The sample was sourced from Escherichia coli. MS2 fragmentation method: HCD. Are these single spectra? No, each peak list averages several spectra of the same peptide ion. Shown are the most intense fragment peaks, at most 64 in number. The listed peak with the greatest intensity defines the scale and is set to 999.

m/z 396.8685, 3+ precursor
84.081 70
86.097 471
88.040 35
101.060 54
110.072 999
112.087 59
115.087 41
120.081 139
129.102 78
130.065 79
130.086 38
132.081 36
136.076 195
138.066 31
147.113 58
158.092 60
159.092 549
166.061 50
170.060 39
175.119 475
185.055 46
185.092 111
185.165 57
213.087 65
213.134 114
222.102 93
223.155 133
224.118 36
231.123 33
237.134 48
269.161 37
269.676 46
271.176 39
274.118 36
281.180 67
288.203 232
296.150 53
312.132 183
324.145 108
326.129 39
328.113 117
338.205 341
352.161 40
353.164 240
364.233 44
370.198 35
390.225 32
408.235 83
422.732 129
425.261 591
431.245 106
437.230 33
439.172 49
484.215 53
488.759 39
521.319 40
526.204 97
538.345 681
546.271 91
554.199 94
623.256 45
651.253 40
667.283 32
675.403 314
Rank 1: PDDWHLHLR
Match confidence: 0.99
Not ruled out: -
Mods: none
Molecular formula: C54H77N17O14
Monoisotopic mass: 1187.5836 Da
Explained intensity: 74%
Backbone bonds with an ion: 8 of 8
Identified fragments:
86.097,Imm-L/I
88.040,Imm-D
110.072,Imm-H
112.087,Imm-R-NH3
158.092,y(1)-NH3
159.092,Imm-W
175.119,y(1)
185.092,a(2)
213.087,b(2)
213.134,y(3)++
269.676,y(4)++
271.176,y(2)-NH3
288.203,y(2)
296.150,WH-CO internal
324.145,WH internal
326.129,b(5)++
328.113,b(3)
338.205,y(5)++
364.233,LHL internal
408.235,y(3)-NH3
422.732,y(6)-NH3++
425.261,y(3)
431.245,y(6)++
437.230,WHL internal
439.172,DWH internal
488.759,y(7)++
521.319,y(4)-NH3
538.345,y(4)
546.271,y(8)++
554.199,DDWH internal
623.256,a(5)
651.253,b(5)
675.403,y(5)